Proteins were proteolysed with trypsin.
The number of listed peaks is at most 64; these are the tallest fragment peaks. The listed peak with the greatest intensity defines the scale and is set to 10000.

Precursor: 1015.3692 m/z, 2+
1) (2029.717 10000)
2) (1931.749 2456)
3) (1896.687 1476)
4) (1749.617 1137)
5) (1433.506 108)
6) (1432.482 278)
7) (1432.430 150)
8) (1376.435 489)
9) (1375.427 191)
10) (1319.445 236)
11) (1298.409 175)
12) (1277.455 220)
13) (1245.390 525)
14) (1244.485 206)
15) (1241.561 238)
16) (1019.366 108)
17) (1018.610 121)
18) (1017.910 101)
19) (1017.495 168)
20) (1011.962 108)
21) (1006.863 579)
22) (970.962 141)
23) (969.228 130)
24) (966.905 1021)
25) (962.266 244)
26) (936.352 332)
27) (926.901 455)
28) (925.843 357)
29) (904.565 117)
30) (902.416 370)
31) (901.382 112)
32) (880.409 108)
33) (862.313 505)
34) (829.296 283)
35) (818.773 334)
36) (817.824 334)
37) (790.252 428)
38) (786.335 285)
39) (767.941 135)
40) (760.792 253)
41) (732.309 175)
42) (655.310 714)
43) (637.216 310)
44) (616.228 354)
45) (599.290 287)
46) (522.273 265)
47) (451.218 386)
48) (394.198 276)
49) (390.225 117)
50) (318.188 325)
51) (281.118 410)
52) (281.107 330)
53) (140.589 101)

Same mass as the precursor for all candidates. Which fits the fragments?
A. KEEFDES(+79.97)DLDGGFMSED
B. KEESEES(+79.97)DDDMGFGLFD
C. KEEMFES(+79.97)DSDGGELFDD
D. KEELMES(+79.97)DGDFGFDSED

The answer is B.

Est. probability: 0.95
Peak assignments: 281.118 y2 | 394.198 y3 | 451.218 y4 | 655.310 y6 | 786.335 y7 | 901.382 y8 | 1298.409 y11 | 732.309 b6 | 1375.427 b11 | 1432.430 b12 | 790.252 b13^2 | 818.773 b14^2 | 1749.617 b15 | 1896.687 b16 | 1277.455 b11-98 | 1006.863 p-17^2 | 2029.717 p